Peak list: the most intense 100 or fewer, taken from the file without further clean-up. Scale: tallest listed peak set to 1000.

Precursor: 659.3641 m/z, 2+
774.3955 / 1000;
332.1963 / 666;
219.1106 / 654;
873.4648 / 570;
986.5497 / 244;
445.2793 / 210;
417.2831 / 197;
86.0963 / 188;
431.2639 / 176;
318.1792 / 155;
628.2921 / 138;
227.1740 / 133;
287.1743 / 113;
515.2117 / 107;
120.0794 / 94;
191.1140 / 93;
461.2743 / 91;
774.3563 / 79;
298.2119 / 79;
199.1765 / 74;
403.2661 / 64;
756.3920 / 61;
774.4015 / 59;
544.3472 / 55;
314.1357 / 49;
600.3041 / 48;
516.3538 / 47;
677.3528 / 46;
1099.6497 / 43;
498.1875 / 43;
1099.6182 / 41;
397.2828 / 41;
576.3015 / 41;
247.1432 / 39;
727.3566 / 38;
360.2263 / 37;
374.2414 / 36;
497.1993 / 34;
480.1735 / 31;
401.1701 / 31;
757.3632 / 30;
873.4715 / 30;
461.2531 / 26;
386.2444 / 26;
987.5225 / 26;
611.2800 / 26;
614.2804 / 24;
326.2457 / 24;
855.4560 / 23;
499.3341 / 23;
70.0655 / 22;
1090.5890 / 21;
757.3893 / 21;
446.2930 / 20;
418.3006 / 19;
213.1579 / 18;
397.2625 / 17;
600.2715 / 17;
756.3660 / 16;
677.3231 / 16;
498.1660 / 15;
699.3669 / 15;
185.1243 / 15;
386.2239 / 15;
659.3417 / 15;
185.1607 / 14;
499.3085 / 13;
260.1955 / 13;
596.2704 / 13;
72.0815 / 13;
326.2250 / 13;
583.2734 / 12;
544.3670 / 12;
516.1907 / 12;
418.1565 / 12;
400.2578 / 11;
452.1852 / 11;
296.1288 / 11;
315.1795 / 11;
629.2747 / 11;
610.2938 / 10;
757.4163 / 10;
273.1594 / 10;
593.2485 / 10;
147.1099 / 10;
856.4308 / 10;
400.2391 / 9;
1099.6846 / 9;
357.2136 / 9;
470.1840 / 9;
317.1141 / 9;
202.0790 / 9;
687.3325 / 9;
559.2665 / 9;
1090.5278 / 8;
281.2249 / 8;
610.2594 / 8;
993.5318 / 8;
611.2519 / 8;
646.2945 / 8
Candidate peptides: {"FALIVPTDSNIK": 0.99}
Mods: none
Chemical formula: C61H100N14O18
Calculated monoisotopic mass: 1316.7340 Da
Precursor error: -15.4 ppm
Explained intensity: 63%
Taxon: Limosilactobacillus reuteri
Precursor neutral mass: 1316.714 Da
Order not fixed by the main ion series: F1-A2
Ions assigned: 332.1963 [b3], 219.1106 [b2], 873.4648 [y8], 986.5497 [y9], 445.2793 [b4], 417.2831 [a4], 86.0963 [immonium L/I], 628.2921 [PTDSNI internal], 227.1740 [LI internal], 515.2117 [PTDSN internal], 120.0794 [immonium F], 191.1140 [a2], 461.2743 [y4], 298.2119 [ALI internal], 199.1765 [LI-CO internal], 756.3920 [y7-H2O], 774.4015 [y7], 544.3472 [b5], 314.1357 [PTD internal], 516.3538 [a5], 677.3528 [y6], 1099.6497 [y10], 397.2828 [ALIV internal], 576.3015 [y5], 374.2414 [y3], 401.1701 [PTDS internal], 757.3632 [y7-NH3], 326.2457 [LIV internal], 855.4560 [y8-H2O], 70.0655 [immonium P], 757.3893 [y7-H2O 13C], 213.1579 [IV internal], 185.1243 [AL internal], 185.1607 [IV-CO internal], 260.1955 [y2], 72.0815 [immonium V], 418.1565 [TDSN internal], 296.1288 [PTD-H2O internal], 147.1099 [y1], 856.4308 [y8-NH3], 357.2136 [y3-NH3], 317.1141 [DSN internal], 202.0790 [SN internal], 559.2665 [y5-NH3]

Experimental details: Experimental condition: organism: Lactobacillus reuteri; strain: ATCC 23272; material: cell pellet; time: 60 h growth; medium: MRS broth, anaerobic. Proteins were digested with trypsin. Mass spectrometer: TripleTOF 5600.